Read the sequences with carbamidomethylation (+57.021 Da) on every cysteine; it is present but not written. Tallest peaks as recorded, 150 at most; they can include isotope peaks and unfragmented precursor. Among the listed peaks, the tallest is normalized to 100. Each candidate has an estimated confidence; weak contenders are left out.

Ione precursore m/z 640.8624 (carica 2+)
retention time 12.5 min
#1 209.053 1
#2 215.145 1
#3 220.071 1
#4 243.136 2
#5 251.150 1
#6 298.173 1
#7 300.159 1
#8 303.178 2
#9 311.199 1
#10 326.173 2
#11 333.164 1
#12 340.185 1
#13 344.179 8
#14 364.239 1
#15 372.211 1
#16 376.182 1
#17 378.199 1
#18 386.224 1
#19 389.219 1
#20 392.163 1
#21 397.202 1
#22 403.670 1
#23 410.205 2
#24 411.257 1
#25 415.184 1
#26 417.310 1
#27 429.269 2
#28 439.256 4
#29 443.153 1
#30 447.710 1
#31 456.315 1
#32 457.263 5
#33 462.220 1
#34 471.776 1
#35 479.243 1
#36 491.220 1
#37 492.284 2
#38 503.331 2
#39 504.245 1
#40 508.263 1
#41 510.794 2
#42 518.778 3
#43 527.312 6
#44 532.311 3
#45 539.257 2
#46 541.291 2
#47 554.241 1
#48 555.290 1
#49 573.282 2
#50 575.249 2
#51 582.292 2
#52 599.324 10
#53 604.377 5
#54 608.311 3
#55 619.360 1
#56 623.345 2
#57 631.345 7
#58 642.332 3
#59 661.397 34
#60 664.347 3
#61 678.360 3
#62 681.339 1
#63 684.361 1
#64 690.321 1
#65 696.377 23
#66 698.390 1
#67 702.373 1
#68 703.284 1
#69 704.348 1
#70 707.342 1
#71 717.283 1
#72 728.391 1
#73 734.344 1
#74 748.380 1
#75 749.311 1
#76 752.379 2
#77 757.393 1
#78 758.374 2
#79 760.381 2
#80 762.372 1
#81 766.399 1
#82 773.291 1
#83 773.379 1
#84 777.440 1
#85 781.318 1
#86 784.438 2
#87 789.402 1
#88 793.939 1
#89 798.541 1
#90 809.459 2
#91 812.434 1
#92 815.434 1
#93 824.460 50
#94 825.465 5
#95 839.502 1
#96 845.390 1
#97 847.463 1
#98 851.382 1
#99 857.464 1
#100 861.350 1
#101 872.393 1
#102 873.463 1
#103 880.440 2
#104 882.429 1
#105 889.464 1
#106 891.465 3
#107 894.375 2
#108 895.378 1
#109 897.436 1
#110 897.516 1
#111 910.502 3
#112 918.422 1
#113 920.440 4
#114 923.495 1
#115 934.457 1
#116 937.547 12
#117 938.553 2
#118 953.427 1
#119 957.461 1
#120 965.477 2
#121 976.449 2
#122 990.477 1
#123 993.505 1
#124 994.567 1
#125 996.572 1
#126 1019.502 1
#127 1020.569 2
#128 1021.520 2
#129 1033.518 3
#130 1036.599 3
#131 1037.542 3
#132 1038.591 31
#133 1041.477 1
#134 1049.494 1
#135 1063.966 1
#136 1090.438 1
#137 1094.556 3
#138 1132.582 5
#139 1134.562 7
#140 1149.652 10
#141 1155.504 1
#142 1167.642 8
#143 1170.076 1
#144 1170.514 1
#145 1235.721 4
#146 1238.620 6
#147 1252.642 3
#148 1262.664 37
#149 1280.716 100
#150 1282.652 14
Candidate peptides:
* LETLYGTSIRK 0.99
Molecular formula: C57H97N15O18
Theoretical neutral mass: 1279.7136 Da
Error: -2.6 ppm
Matched intensity: 49%
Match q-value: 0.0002
Residues whose order the peaks leave open: S8-K11
Peak identities: 243.136 b2, 326.173 b3-H2O, 344.179 b3, 378.199 TLY internal, 429.269 a4, 439.256 b4-H2O, 457.263 b4, 503.331 y4, 510.794 y9-H2O^2, 604.377 y5, 661.397 y6, 760.381 b7-H2O, 824.460 y7, 825.465 y7 M+1, 937.547 y8, 938.553 y8 M+1, 1020.569 y9-H2O, 1038.591 y9, 1167.642 y10, 1280.716 precursor

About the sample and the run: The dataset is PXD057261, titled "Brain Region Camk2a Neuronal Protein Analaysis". Organism of origin: Mus musculus. Experimental condition: extract: BONCAT-labelled protein enrichment (DBCO beads). The digest was prepared with trypsin. Measurements were performed with timsTOF Pro as the instrument.